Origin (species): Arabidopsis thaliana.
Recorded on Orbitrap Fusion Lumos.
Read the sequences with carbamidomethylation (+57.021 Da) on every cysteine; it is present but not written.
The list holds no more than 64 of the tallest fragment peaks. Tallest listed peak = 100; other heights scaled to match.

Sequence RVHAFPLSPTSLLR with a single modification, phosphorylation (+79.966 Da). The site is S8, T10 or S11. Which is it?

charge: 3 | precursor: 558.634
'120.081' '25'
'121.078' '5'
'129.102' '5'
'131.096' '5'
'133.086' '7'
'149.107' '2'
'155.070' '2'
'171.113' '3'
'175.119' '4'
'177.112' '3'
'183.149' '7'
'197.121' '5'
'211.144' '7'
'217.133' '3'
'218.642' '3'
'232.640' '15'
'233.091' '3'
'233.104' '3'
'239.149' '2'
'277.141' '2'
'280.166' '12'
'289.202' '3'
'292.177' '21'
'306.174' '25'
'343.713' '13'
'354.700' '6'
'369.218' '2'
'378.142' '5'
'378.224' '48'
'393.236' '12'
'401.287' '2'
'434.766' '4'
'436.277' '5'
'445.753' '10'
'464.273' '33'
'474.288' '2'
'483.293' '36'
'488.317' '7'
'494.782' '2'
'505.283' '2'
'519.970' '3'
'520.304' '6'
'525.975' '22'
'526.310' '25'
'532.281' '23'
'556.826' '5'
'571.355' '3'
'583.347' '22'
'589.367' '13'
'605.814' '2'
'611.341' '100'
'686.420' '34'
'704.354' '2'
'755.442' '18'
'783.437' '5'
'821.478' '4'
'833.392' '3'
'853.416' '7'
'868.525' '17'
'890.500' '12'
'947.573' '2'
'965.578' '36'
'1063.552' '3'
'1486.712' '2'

S8 is the site: RVHAFPLS[+79.9663]PTSLLR. Judged by y6²⁺ at 343.713, y5 at 589.367 and y6 at 686.420, the fit is to S8 and not to T10. Judged by y6²⁺ at 343.713, y5 at 589.367 and y6 at 686.420, the fit is to S8 and not to S11.

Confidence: confident
Peak identities: b5 611.341, y7-H3PO4²⁺ 378.224, y9-H3PO4²⁺ 483.293, y9-H3PO4 965.578, y6 686.420, b4 464.273, b5²⁺ 306.174, b2-NH3²⁺ 120.081, p-H3PO4³⁺ 13C 526.310, y9²⁺ 532.281, a5 583.347, p-H3PO4³⁺ 525.975, y7-H3PO4 755.442, y8-H3PO4 868.525, b4²⁺ 232.640, y5 589.367, y6²⁺ 343.713, b3 393.236, b8-H3PO4 890.500, b8-H3PO4²⁺ 445.753, y4 488.317, y7 853.416, int PL-CO 183.149, int PL 211.144, b6²⁺ 354.700, b3²⁺ 197.121, y10-H3PO4²⁺ 556.826, a4 436.277, int PLS[+79.9663] 378.142, b7 821.478, y1 175.119, y8-H3PO4²⁺ 434.766, y9 1063.552, y5-H2O 571.355, y3 401.287, y10²⁺ 605.814, b2-NH3 239.149